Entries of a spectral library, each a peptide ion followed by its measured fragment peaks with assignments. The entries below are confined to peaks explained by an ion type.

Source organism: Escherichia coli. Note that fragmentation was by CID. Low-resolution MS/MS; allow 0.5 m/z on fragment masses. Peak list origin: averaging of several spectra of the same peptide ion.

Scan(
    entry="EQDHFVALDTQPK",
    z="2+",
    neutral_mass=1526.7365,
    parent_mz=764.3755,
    moz=np.array([871.50, 738.30, 473.30, 1037.50, 1018.60, 772.60, 639.30, 872.60, 1055.50, 809.30, 588.40, 492.20, 701.40, 1038.40, 1019.60, 657.40, 244.20, 578.70, 922.50, 773.60, 1284.60, 1155.60, 702.50, 589.30, 474.40]),
    height=np.array([1.00, 0.76, 0.76, 0.62, 0.62, 0.61, 0.52, 0.38, 0.35, 0.34, 0.32, 0.30, 0.30, 0.24, 0.24, 0.23, 0.22, 0.21, 0.21, 0.19, 0.19, 0.15, 0.15, 0.14, 0.13]),
    annotation=["y8+", "b6-H2O+", "y4+", "b9-H2O+", "y9+", "y7+", "b5-H2O+", "y8+ isotope", "b9+", "b7-H2O+", "y5+", "b4-H2O+", "y6+", "b9-H2O+ isotope", "y9+ isotope", "b5+", "y2+", "b10++ or y10++", "b8-H2O+", "y7+ isotope", "b11+", "y10+", "y6+ isotope", "y5+ isotope", "y4+ isotope"]
)
Estimated confidence: 99%

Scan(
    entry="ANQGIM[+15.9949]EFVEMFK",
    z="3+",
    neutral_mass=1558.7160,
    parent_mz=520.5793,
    moz=np.array([653.40, 554.20, 538.80, 484.20, 760.30, 654.40, 929.40, 688.10, 800.50, 454.40, 907.40, 467.30, 623.90, 555.30, 761.40, 743.30, 425.30, 316.30, 485.30, 930.40, 631.40, 380.70, 595.50, 908.50, 707.60, 400.80, 529.80]),
    height=np.array([1.00, 0.56, 0.52, 0.36, 0.31, 0.28, 0.24, 0.23, 0.19, 0.18, 0.17, 0.14, 0.13, 0.12, 0.12, 0.11, 0.10, 0.09, 0.09, 0.09, 0.08, 0.08, 0.08, 0.08, 0.08, 0.08, 0.07]),
    annotation=["y5+", "y4+", "y8++", "b5+", "b7+", "y5+ isotope", "y7+", "y11++", "y6+", "b8++", "b8+", "b5-NH3+", "y10++", "y4+ isotope", "b7+ isotope", "b7-NH3+", "y3+", "b6++", "b5+ isotope", "y7+ isotope", "b6+", "b7++", "y9++", "b8+ isotope", "b12++", "y6++", "y8-H2O++"]
)
Estimated confidence: 99%

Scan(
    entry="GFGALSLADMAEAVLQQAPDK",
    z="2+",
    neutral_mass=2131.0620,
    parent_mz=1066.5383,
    moz=np.array([799.30, 1773.60, 686.20, 359.20, 1702.50, 430.10, 1333.30, 969.30, 898.30, 800.30, 1098.30, 1169.50, 1703.50, 1446.60, 1486.40, 1034.30, 970.30, 669.20, 1574.40, 1415.60, 1315.30, 558.10, 1487.40]),
    height=np.array([1.00, 0.89, 0.73, 0.51, 0.50, 0.47, 0.44, 0.42, 0.38, 0.37, 0.35, 0.31, 0.31, 0.29, 0.29, 0.28, 0.27, 0.27, 0.26, 0.24, 0.23, 0.22, 0.22]),
    annotation=["y7+", "b18+", "y6+", "y3+", "b17+", "y4+", "b14+", "y9+", "y8+", "y7+ isotope", "y10+", "y11+", "b17+ isotope", "b15+", "y14+", "b11+", "y9+ isotope", "y6-NH3+", "b16+", "y13+", "b14-H2O+", "y5+", "y14+ isotope"]
)
Estimated confidence: 99%